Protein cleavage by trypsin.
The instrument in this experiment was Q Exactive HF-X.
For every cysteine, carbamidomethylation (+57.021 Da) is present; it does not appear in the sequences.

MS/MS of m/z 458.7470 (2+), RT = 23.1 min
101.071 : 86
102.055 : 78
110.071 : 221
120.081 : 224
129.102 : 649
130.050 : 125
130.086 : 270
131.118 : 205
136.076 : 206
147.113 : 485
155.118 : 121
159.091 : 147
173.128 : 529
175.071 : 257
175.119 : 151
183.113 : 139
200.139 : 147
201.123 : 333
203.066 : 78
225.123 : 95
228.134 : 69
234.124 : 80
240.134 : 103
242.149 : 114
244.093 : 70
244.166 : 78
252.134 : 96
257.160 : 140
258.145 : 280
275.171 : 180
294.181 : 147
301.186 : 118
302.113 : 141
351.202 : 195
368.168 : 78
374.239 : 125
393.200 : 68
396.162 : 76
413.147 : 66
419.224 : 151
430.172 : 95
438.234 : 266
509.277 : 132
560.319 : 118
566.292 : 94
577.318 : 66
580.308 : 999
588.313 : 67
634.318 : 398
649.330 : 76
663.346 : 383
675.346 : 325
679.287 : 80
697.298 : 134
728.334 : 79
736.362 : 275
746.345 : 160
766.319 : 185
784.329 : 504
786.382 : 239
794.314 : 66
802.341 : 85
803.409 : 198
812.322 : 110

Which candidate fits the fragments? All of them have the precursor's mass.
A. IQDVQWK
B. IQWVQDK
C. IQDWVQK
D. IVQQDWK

The answer is C. Counting the matched b and y ions gives 5 for A, 4 for B, 7 for C and 2 for D.

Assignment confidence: 99%
Annotated peaks:
101.071 immonium Q
129.102 y1-H2O
130.086 y1-NH3
147.113 y1
159.091 immonium W
225.123 b2-NH3
242.149 b2
257.160 y2-H2O
258.145 y2-NH3
275.171 y2
374.239 y3
393.200 y6-H2O^2+
430.172 internal QDW
560.319 y4
675.346 y5
786.382 y6-NH3
803.409 y6